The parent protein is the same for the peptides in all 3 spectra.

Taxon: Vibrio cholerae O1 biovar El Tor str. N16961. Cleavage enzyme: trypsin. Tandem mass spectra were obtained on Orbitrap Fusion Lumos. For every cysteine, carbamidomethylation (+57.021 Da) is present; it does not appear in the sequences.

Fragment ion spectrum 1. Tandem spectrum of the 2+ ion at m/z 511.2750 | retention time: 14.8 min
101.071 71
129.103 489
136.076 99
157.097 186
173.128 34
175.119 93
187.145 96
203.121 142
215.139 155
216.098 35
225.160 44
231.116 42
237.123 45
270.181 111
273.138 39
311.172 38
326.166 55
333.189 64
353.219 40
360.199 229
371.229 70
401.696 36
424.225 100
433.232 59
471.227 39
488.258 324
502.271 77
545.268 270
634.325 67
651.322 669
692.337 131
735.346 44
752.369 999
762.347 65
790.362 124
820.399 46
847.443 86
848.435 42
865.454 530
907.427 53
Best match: GVLTYQGQR
Chance of being right: 0.99
Lower-ranked matches: none
Marked peaks:
ion	m/z
y1	175.119
y3	360.199
y4	488.258
y5	651.322
y5²⁺	326.166
y6	752.369
y7	865.454
y7²⁺	433.232
b2	157.097
b3	270.181
b4	371.229
y4-NH3	471.227
y6-NH3	735.346
y7-H2O²⁺	424.225
b4-H2O	353.219
a2	129.103
parent-H2O²⁺	502.271
internal-LT-CO	187.145
internal-LT	215.139
imm. Q	101.071
imm. Y	136.076
Likely interfering peptide: LSQFPDSAR, charge 2, m/z 510.76; its peaks: y3 333.189, y5 545.268, y6 692.337, y7 820.399, y8 907.427

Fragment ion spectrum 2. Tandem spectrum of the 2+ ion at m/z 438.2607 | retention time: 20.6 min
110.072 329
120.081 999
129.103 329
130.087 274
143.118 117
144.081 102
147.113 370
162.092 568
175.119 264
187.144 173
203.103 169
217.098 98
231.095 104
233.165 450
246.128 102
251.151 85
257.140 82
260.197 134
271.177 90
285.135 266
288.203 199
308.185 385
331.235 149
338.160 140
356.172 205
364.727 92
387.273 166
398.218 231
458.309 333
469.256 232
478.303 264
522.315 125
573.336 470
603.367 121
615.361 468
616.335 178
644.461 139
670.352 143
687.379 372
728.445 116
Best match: FLHFALK
Chance of being right: 0.99
Lower-ranked matches: none
Marked peaks:
ion	m/z
y1	147.113
y2	260.197
y3	331.235
y4	478.303
y5	615.361
y5²⁺	308.185
y6	728.445
y6²⁺	364.727
b3	398.218
y1-H2O	129.103
y1-NH3	130.087
a2	233.165
internal-LH	251.151
internal-HF-CO	257.140
internal-HF	285.135
internal-HFA	356.172
internal-LHFA	469.256
imm. H	110.072
imm. F	120.081

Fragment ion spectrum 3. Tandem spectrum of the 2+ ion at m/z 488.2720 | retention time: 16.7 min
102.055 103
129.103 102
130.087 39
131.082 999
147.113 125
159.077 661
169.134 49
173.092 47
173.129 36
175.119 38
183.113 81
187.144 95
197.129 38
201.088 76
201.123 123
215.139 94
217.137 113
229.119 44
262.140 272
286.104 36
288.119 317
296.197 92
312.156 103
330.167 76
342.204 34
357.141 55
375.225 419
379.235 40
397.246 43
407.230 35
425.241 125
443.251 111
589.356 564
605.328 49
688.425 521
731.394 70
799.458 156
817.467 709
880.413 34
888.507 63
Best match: SAEVTILDK
Chance of being right: 0.99
Lower-ranked matches: none
Marked peaks:
ion	m/z
y1	147.113
y2	262.140
y3	375.225
y5	589.356
y6	688.425
y7	817.467
y8	888.507
b2	159.077
b3	288.119
y1-H2O	129.103
y1-NH3	130.087
y7-H2O	799.458
a2	131.082
internal-AE-CO	173.092
internal-VT-CO	173.129
internal-VT-H2O	183.113
internal-TI-CO	187.144
internal-TI-H2O	197.129
internal-AE	201.088
internal-VT	201.123
internal-TI	215.139
internal-EV	229.119
internal-EVT-H2O	312.156
internal-EVT	330.167
internal-ILD	342.204
internal-EVTI	443.251
imm. E	102.055

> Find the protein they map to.
DUF2500 domain-containing protein (VC_0140, Q9KVK3).

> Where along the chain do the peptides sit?
SAEVTILDK (37-45), GVLTYQGQR (93-101), FLHFALK (102-108).

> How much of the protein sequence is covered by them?
The coverage comes to 25 of 109 residues, or 23%.